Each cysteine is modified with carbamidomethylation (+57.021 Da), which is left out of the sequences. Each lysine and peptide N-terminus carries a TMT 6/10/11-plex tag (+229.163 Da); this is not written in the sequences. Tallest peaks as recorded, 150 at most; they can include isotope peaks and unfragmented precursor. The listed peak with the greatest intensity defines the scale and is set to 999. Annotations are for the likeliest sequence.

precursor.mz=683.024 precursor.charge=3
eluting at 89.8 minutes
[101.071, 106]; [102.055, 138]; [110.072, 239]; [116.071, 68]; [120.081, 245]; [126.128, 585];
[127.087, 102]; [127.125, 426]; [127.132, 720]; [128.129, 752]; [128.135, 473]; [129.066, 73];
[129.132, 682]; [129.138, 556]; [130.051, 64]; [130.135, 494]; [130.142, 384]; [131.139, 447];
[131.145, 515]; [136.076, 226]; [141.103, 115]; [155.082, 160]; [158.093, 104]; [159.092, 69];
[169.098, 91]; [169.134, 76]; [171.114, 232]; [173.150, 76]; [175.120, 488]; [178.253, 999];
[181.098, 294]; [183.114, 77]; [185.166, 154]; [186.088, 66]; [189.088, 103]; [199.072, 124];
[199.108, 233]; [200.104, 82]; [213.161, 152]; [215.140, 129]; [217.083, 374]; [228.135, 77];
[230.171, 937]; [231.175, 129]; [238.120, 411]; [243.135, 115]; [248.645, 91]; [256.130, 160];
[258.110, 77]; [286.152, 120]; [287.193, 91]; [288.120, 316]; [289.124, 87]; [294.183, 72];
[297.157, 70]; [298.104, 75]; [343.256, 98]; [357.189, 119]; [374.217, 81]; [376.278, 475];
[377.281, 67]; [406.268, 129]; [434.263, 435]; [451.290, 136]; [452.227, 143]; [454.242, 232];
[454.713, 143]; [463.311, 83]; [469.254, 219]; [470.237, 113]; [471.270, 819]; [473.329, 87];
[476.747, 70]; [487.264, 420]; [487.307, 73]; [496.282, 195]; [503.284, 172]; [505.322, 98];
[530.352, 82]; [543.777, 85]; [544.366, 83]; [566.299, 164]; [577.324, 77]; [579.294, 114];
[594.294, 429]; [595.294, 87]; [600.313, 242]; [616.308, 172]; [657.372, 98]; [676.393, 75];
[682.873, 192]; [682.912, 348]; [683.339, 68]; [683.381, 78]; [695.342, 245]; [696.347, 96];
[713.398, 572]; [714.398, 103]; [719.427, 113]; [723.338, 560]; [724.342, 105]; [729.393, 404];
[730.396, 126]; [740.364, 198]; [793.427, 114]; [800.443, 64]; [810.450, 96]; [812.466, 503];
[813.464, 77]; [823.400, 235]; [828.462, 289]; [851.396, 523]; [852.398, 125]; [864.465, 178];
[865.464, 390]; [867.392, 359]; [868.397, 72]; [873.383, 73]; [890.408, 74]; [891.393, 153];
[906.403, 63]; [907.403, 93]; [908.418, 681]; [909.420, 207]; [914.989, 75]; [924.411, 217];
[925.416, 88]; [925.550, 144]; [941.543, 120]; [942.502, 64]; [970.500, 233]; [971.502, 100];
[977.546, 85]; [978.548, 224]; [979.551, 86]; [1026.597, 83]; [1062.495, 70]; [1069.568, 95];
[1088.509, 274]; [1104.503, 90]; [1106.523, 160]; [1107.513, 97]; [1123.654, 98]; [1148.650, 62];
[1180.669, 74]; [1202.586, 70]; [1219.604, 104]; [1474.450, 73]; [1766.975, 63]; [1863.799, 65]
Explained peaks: 175.120 y(1)+ +R | 374.217 y(3)+ +AQ | 487.264 y(4)+ +P[Oxidation] | 616.308 y(5)+ +E | 729.393 y(6)+ +I | 828.462 y(7)+ +V | 941.543 y(8)+ +L | 287.193 b(1)+ +G | 434.263 b(2)+ +F | 594.294 b(3)+ +C | 723.338 b(4)+ +E | 851.396 b(5)+ +Q | 908.418 b(6)+ +G | 1106.523 b(8)+ +PT | 1219.604 b(9)+ +L | 158.093 y(1)-NH3+ | 286.152 y(2)-NH3+ | 357.189 y(3)-NH3+ | 469.254 y(4)-H2O+ | 470.237 y(4)-NH3+ | 810.450 y(7)-H2O+ | 890.408 b(6)-H2O+ | 891.393 b(6)-NH3+ | 1088.509 b(8)-H2O+ | 1202.586 b(9)-NH3+ | 406.268 a(2)+ | 566.299 a(3)+ | 695.342 a(4)+ | 823.400 a(5)+ | 238.120 int. GPT-H2O | 256.130 int. GPT | 101.071 immonium Q | 102.055 immonium E | 120.081 immonium F | 230.171 whole tag | 126.128 reporter ion | 127.125 reporter ion | 127.132 reporter ion | 128.129 reporter ion | 128.135 reporter ion | 129.132 reporter ion | 129.138 reporter ion | 130.135 reporter ion | 130.142 reporter ion | 131.139 reporter ion | 131.145 reporter ion | 231.175 whole tag isotope | 595.294 b(3)+ isotope | 696.347 a(4)+ isotope | 724.342 b(4)+ isotope | 730.396 y(6)+ isotope | 852.398 b(5)+ isotope | 909.420 b(6)+ isotope
Possible sequences:
1) GFCEQGPTLVIEP[Oxidation]AQR (prob. 65%)
2) GFCEQGP[Oxidation]TLVIEPAQR (prob. 5%)
The doubt is over which residue is modified.

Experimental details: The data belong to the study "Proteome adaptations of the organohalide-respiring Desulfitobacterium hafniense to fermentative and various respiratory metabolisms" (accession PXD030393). Taxon: Desulfitobacterium hafniense DCB-2. Recorded for this sample: strain: DCB-2; material: cells; extract: OFF-Gel peptide fraction; fraction: 02. The proteins were cleaved with trypsin. MS/MS on Orbitrap Fusion Lumos, fragmentation by HCD.